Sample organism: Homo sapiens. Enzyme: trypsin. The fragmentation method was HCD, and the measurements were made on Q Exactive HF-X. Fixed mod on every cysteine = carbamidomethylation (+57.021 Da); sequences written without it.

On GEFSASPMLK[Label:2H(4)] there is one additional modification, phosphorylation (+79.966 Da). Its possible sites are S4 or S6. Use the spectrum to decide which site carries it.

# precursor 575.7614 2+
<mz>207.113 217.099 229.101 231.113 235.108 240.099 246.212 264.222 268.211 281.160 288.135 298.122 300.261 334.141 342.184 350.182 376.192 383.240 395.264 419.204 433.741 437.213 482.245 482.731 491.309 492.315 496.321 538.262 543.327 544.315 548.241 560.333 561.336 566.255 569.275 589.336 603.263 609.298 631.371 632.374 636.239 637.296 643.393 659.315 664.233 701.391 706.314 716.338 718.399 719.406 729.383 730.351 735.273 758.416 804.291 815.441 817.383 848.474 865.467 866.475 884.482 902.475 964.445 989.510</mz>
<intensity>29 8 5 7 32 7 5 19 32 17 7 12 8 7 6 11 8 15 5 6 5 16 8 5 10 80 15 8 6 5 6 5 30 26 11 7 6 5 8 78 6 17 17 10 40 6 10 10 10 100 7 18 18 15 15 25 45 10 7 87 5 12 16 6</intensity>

The site that agrees with y5 at 659.315 and y6 at 730.351 is S6 and not S4. The modification resides on S6; written in full, GEFSAS[Phospho]PMLK[Label:2H(4)].

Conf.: confident
Fragment assignments: 207.113 is internal FS-CO, 217.099 is internal FS-H2O, 229.101 is internal PM, 235.108 is internal FS, 246.212 is y2-H2O, 264.222 is y2, 334.141 is b3, 342.184 is internal PML, 395.264 is y3, 433.741 is y8-H3PO4 2+, 482.731 is y8 2+, 492.315 is y4, 561.336 is y5-H3PO4, 632.374 is y6-H3PO4, 659.315 is y5, 719.406 is y7-H3PO4, 730.351 is y6, 817.383 is y7, 866.475 is y8-H3PO4, 964.445 is y8